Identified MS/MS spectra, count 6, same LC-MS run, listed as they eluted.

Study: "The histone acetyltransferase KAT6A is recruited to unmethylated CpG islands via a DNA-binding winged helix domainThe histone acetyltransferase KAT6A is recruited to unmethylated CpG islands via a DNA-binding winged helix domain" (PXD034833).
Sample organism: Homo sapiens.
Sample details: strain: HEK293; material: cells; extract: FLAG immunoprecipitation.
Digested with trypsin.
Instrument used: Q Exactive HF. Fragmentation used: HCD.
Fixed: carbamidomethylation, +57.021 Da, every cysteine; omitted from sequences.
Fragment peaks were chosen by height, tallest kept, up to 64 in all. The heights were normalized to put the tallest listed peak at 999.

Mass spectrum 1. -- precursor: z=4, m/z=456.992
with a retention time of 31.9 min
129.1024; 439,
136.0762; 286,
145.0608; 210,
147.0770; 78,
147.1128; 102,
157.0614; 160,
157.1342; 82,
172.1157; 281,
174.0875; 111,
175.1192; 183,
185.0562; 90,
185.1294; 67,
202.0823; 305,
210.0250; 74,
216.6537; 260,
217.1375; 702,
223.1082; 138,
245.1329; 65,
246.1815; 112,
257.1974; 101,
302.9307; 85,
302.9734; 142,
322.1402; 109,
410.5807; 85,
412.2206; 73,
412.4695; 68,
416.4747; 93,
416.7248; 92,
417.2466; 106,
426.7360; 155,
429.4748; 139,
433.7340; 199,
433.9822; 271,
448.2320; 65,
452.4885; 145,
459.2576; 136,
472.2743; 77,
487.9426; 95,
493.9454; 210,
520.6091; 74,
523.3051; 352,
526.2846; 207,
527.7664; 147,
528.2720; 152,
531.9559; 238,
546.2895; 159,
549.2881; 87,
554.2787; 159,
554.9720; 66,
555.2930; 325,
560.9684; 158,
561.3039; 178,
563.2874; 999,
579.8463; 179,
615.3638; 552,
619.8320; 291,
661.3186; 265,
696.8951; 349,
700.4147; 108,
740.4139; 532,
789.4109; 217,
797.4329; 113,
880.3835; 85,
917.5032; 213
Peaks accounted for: 136.0762: immonium Y | 145.0608: b2 | 175.1192: y1 | 322.1402: int(SYA) | 410.5807: y10+++ | 417.2466: y3 | 452.4885: p-H2O++++ | 459.2576: y7++ | 493.9454: y12+++ | 523.3051: y8++ | 528.2720: y4-H2O | 531.9559: y13+++ | 546.2895: y4 | 560.9684: y14+++ | 561.3039: y14+++ isotope | 579.8463: y9++ | 615.3638: y10++ | 661.3186: y5 | 696.8951: y11++ | 740.4139: y12++ | 789.4109: y6 | 797.4329: y13++ | 917.5032: y7
Ranking:
1. GSSNSYAIKKKDELER	high, 99%
PTMs: none
From protein: Small ribosomal subunit protein uS7 (RPS5, P46782)

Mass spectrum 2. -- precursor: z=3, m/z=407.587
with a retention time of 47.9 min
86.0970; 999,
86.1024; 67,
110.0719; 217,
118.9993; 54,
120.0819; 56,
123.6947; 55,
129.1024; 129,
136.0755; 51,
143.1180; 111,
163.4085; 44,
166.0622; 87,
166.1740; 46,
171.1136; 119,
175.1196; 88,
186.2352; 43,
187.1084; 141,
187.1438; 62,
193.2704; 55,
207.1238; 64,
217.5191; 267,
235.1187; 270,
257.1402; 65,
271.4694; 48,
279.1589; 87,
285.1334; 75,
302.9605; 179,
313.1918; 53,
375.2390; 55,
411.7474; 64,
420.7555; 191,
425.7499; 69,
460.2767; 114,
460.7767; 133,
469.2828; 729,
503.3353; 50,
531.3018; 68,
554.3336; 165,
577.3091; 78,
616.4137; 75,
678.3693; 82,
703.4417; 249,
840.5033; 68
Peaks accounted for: 86.0970: immonium L/I | 110.0719: immonium H | 143.1180: a2 | 171.1136: b2 | 175.1196: y1 | 207.1238: int(PH-CO) | 235.1187: int(PH) | 313.1918: y8+++ | 375.2390: y3 | 411.7474: y7-H2O++ | 420.7555: y7++ | 460.2767: y8-H2O++ | 460.7767: y8-NH3++ | 469.2828: y8++ | 503.3353: y4 | 554.3336: y10++ | 616.4137: y5 | 703.4417: y6 | 840.5033: y7
Ranking:
1. IGLPHSIKLSR	high, 99%
PTMs: none
From protein: RNA-binding protein 39 (RBM39, Q14498)

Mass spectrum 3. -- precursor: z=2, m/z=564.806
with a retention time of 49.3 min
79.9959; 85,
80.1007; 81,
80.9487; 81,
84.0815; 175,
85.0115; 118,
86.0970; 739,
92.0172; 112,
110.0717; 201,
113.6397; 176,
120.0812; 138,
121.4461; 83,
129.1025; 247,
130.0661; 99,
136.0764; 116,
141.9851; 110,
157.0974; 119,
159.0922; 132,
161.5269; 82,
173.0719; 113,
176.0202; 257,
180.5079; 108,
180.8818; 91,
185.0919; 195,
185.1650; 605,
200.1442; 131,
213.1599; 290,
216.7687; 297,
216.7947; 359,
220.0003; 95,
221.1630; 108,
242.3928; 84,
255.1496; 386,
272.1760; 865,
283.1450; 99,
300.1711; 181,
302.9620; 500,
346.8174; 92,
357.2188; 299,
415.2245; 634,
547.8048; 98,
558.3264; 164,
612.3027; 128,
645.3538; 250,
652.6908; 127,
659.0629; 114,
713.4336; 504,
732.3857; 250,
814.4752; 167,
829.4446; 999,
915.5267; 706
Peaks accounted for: 84.0815: immonium K-NH3 | 86.0970: immonium L/I | 129.1025: y1-H2O | 159.0922: immonium W | 272.1760: a2 | 300.1711: b2 | 357.2188: y4-NH3 | 415.2245: y9++ | 558.3264: y6 | 645.3538: y7 | 732.3857: y8 | 829.4446: y9
Ranking:
1. WLPSSPSGVAK	fairly high, 90%
PTMs: none
From protein: MAX gene-associated protein (MGA, Q8IWI9)

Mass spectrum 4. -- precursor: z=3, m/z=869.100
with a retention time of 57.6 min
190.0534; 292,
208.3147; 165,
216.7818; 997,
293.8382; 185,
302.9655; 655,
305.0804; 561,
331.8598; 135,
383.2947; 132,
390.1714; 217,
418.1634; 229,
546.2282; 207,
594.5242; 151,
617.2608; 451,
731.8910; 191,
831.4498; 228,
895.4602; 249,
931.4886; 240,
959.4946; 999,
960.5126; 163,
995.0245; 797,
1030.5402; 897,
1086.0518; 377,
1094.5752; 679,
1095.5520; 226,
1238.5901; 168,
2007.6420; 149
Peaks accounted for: 190.0534: b1 | 305.0804: b2 | 390.1714: a3 | 418.1634: b3 | 546.2282: b4 | 617.2608: b5 | 731.8910: y15++ | 831.4498: y17++ | 895.4602: y18++ | 959.4946: y20++ | 995.0245: y21++ | 1030.5402: y22++ | 1086.0518: y23-NH3++ | 1094.5752: y23++
Ranking:
1. (+42.01)-M(+15.99)DLQAAGAQAQGAAEPSRGPPLPSAR	fairly high, 90%
PTMs: acetylation on the N-terminus and oxidation on M1
From protein: Coordinator of PRMT5 and differentiation stimulator (COPRS, Q9NQ92)

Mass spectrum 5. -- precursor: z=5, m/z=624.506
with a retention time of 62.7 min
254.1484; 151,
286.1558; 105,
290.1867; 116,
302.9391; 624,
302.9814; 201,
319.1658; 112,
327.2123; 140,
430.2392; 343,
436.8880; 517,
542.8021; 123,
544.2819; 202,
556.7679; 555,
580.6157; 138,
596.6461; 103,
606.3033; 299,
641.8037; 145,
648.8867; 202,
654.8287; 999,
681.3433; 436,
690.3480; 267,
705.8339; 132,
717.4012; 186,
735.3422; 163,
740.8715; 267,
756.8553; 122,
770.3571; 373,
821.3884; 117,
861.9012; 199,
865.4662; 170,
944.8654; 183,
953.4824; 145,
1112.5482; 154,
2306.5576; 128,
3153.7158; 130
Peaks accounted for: 286.1558: int(VW) | 430.2392: y4 | 436.8880: y12+++ | 544.2819: y5 | 556.7679: y10++ | 580.6157: b14+++ | 606.3033: y11++ | 641.8037: b10++ | 654.8287: y12++ | 681.3433: y6 | 690.3480: y13++ | 740.8715: y14++ | 770.3571: b12++ | 861.9012: b14-NH3++ | 865.4662: y8
Ranking:
1. CSNSKKVWYEWAVTAPVCSAIHNPTGR	fairly high, 90%
PTMs: only the fixed ones
From protein: Protein arginine N-methyltransferase 5 (PRMT5, O14744)

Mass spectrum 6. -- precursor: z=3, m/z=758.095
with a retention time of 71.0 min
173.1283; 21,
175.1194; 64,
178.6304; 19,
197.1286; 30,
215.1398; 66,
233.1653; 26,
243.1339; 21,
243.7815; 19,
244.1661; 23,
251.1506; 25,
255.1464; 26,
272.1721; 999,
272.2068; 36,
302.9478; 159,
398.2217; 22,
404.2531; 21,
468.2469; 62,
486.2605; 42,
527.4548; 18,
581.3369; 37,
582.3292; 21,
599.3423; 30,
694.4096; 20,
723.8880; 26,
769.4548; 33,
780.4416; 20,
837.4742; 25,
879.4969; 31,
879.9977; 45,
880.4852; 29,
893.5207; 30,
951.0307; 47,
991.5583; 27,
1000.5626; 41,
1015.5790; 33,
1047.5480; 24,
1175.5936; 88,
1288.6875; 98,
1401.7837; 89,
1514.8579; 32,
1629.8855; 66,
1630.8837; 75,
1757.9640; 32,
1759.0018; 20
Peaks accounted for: 175.1194: y1 | 215.1398: a2 | 243.1339: b2 | 255.1464: y2-NH3 | 272.1721: y2 | 404.2531: b7-H2O++ | 468.2469: b4-H2O | 486.2605: b4 | 581.3369: b5-H2O | 599.3423: b5 | 694.4096: b6-H2O | 723.8880: y12++ | 780.4416: y13++ | 893.5207: y15++ | 951.0307: y16++ | 991.5583: b17-H2O++ | 1000.5626: b17++
Ranking:
1. EIKDILIQYDRTLLVADPR selected as M+1	fairly high, 90%
PTMs: none